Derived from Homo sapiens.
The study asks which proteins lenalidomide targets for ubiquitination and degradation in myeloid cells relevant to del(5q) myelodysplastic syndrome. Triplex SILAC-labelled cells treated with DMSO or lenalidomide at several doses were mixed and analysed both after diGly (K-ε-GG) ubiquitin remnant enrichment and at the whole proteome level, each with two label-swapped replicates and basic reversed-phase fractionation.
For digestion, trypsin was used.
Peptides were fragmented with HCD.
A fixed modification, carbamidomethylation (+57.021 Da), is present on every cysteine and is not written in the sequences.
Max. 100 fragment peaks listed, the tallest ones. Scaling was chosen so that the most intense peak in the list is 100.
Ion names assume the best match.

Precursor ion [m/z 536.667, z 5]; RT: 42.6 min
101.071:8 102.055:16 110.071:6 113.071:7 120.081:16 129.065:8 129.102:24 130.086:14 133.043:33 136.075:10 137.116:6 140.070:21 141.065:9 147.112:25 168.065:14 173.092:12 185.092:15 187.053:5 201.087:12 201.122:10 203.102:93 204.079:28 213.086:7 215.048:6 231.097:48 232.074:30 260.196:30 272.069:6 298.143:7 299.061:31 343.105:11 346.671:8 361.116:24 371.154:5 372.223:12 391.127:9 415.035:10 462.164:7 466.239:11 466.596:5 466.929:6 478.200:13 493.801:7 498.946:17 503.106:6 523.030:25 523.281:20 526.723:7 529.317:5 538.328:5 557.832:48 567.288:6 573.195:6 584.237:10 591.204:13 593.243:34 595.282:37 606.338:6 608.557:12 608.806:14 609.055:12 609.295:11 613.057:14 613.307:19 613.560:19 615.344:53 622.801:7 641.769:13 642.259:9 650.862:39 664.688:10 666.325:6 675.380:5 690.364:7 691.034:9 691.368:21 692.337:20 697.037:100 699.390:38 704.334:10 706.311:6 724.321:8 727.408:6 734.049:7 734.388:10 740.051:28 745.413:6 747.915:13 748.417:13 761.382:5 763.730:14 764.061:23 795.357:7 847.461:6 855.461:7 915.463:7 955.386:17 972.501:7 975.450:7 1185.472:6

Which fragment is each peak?
int. GA-CO (101.071) | imm E (102.055) | int. GA (129.065) | y1-H2O (129.102) | y1-NH3 (130.086) | imm C(cam) (133.043) | y1 (147.112) | int. AE-CO (173.092) | int. AE (201.087) | a2 (203.102) | int. CA-CO (204.079) | b2-H2O (213.086) | b2 (231.097) | int. CA (232.074) | y2 (260.196) | int. ECA-H2O (343.105) | int. ECA (361.116) | y10^3 (372.223) | b3 (391.127) | b4 (462.164) | int. PPRD (466.239) | y13^3 (466.596) | y13^3 M+1 (466.929) | y8^2 (493.801) | y14^3 (498.946) | y9^2 (529.317) | y10^2 (557.832) | b5-H2O (573.195) | b10-H2O^2 (584.237) | b5 (591.204) | b10^2 (593.243) | int. PPRDE (595.282) | y11-H2O^2 (606.338) | y11^2 (615.344) | b11^2 (641.769) | y12^2 (650.862) | y18^3 (664.688) | int. PPRDEP (692.337) | y19^3 (697.037) | y13^2 (699.390) | y6-H2O (727.408) | y20^3 (740.051) | y6 (745.413) | y14^2 (747.915) | y14^2 M+1 (748.417) | y21^3 (763.730) | y21^3 M+1 (764.061) | b10 (1185.472)

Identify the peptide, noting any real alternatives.
TECAEPPRDEPPADGALKRAEELK
P(correct): 99%

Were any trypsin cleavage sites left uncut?
Missed cleavage count: 3; located after R8, K18 and R19.

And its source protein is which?
Serine/threonine-protein phosphatase 5 (PPP5C, P53041), residues 9 to 32.

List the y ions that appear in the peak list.
y1, y2, y6, y8, y9, y10, y11, y12, y13, y14, y18, y19, y20 and y21.